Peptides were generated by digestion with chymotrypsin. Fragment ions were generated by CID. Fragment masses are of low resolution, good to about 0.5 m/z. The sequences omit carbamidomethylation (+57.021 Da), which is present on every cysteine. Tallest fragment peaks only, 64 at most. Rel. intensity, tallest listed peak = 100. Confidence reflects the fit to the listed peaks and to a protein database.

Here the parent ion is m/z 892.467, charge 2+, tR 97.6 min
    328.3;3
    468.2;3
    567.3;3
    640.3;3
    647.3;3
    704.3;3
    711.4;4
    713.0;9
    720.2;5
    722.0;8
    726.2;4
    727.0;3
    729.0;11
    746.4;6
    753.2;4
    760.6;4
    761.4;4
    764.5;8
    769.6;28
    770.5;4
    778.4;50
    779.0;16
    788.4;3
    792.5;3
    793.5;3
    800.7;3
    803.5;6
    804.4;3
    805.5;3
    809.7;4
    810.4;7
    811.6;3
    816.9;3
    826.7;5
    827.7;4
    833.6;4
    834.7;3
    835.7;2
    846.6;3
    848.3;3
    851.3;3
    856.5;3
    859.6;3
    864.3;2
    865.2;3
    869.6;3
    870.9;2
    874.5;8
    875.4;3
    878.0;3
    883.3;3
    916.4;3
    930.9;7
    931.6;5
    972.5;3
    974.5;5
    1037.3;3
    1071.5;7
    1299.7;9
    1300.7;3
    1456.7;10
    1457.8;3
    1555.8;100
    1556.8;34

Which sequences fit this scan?
GISLNPEVKSNDAMVPI
Estimated confidence: 0.99

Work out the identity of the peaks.
* 328.3 = y_3
* 468.2 = b_5-NH3
* 711.4 = b_7
* 729.0 = b_14^2
* 769.6 = b_15-H2O^2
* 778.4 = b_15^2
* 792.5 = b_8-H2O
* 810.4 = b_8
* 811.6 = b_8 isotope
* 974.5 = y_9
* 1299.7 = y_12
* 1300.7 = y_12 isotope
* 1456.7 = b_14
* 1457.8 = b_14 isotope
* 1555.8 = b_15
* 1556.8 = b_15 isotope

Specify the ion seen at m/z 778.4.
mz=778.4; ion=b_15^2; description=the first 15 residues (GISLNPEVKSNDAMV), charge 2+